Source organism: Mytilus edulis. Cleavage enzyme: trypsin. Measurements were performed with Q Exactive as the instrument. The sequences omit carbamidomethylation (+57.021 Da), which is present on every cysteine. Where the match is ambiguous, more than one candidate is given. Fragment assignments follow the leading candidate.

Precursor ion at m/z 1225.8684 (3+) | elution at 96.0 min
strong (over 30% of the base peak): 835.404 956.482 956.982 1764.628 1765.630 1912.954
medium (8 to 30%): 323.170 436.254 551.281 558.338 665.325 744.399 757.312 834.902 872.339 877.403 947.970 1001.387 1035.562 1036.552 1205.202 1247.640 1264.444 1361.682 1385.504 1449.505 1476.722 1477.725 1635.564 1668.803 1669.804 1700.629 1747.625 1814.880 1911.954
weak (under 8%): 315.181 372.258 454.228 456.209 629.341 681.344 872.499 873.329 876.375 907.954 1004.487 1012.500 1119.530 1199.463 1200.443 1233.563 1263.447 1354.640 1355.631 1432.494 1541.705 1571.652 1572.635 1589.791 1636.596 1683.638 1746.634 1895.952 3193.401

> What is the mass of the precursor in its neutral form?
The expression (m/z − 1.00728) × 3 evaluates to 3674.583 Da.

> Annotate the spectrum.
372.26 [y3+] | 558.34 [y4+] | 744.40 [y6+] | 872.50 [y7+] | 1035.56 [y8+] | 1247.64 [y10+] | 1361.68 [y11+] | 681.34 [y11++] | 1589.79 [y13+] | 907.95 [y15++] | 1911.95 [y16+] | 956.48 [y16++] | 456.21 [b4+] | 757.31 [b6+] | 872.34 [b7+] | 1001.39 [b8+] | 1263.45 [b10+] | 1449.51 [b12+] | 1764.63 [b14+] | 947.97 [y16-NH3++] | 323.17 [b3-H2O+] | 1385.50 [b12-CH4SO+] | 1700.63 [b14-CH4SO+] | 315.18 [internal-WK] | 436.25 [internal-PPQI] | 454.23 [internal-PQID] | 551.28 [internal-PPQID] | 665.33 [internal-PPQIDN] | 956.98 [y16++ isotope] | 1264.44 [b10+ isotope] | 1765.63 [b14+ isotope] | 1912.95 [y16+ isotope]

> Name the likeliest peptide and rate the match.
KPDDWDDEM[Oxidation]DGEWEPPQIDNPDYKGEWKPK
Probability: 99%

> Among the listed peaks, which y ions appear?
y3, y4, y6, y7, y8, y10, y11, y13, y15 and y16.

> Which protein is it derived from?
Calreticulin (MEDL_18512, A0A8S3R7D4), residues 249 to 278.

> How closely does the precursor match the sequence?
The m/z should be 1225.8667 in theory, so the error is +1.4 ppm.